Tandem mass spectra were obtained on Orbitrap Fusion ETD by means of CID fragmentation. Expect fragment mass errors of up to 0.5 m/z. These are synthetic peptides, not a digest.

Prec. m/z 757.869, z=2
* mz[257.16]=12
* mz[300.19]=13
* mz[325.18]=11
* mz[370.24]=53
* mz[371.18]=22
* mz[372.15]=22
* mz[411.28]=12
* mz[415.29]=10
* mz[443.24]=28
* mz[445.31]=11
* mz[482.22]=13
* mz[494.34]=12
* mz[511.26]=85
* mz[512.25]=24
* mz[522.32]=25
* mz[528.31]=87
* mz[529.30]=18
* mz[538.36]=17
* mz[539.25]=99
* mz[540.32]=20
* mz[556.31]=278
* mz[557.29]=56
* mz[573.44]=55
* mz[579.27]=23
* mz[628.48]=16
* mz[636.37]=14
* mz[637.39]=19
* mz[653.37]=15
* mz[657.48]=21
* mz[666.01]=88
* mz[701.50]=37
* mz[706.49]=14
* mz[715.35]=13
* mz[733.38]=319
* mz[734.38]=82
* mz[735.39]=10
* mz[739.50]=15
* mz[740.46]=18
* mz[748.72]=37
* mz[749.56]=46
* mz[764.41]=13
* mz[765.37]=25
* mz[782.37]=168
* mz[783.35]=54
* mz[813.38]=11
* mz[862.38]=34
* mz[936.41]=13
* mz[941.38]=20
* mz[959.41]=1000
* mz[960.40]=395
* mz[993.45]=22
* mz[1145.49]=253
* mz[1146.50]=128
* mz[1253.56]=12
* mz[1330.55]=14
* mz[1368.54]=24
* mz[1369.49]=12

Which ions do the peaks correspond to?
522.32 is y4, 579.27 is y5, 733.38 is y7, 959.41 is y9, 1145.49 is y10, 573.44 is y10++, 666.01 is y12++, 701.50 is y13++, 370.24 is b4, 556.31 is b5, 782.37 is b7, 936.41 is b9, 993.45 is b10, 1253.56 is b12, 1368.54 is b13, 539.25 is b5-NH3, 765.37 is b7-NH3, 528.31 is a5, 748.72 is prec-H2O++, 540.32 is b5-NH3 13C, 557.29 is b5 13C, 734.38 is y7 13C, 783.35 is b7 13C, 960.40 is y9 13C, 1146.50 is y10 13C, 1369.49 is b13 13C

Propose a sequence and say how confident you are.
LAGQWPEPGGPYDK (confidence 99%)

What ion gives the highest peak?
That peak, m/z 959.41, is y9: the last 9 residues (PEPGGPYDK), charge 1+.